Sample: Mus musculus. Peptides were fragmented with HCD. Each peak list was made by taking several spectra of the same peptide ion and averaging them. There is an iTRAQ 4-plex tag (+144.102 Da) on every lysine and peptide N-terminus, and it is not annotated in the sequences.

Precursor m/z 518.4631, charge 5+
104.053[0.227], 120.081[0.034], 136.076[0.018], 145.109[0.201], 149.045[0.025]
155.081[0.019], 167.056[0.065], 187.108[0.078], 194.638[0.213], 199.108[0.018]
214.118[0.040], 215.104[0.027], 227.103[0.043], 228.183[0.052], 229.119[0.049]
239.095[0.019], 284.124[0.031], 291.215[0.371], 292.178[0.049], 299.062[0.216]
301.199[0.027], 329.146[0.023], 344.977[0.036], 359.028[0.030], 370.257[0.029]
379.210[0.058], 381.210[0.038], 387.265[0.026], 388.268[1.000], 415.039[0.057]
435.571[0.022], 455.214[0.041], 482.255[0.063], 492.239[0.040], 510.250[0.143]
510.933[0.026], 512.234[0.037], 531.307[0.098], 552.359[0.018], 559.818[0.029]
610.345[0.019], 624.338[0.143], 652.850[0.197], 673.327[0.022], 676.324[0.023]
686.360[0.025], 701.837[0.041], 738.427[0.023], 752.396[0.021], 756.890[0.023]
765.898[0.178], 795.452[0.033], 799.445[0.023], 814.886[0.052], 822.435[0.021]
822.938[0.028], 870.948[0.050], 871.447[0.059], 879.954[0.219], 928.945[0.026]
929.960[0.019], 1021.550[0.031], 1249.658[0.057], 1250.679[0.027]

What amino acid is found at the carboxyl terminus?
It is lysine (K).

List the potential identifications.
- FSMPS(+79.97)LKGEGPELDVNMPK | 99%

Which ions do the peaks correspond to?
104.053 imm. M, 120.081 imm. F, 145.109 tag ion, 155.081 internal-GP, 187.108 internal-DV-CO, 194.638 y2++, 199.108 internal-PE-CO, 214.118 internal-VN, 215.104 internal-DV, 227.103 internal-PE, 229.119 internal-LD, 284.124 internal-EGP, 291.215 y1, 292.178 b1, 329.146 internal-DVN, 370.257 y2-H2O, 379.210 b2, 388.268 y2, 455.214 internal-PELD, 482.255 a3, 492.239 b3-H2O, 510.250 b3, 531.307 b7-H3PO4++, 559.818 b8-H3PO4++, 624.338 b9-H3PO4++, 652.850 b10-H3PO4++, 673.327 b9++, 676.324 b5-H3PO4, 701.837 b10++, 765.898 b12-H3PO4++, 814.886 b12++, 822.435 b13-H3PO4++, 822.938 b13-H3PO4++ isotope, 879.954 b14-H3PO4++, 928.945 b14++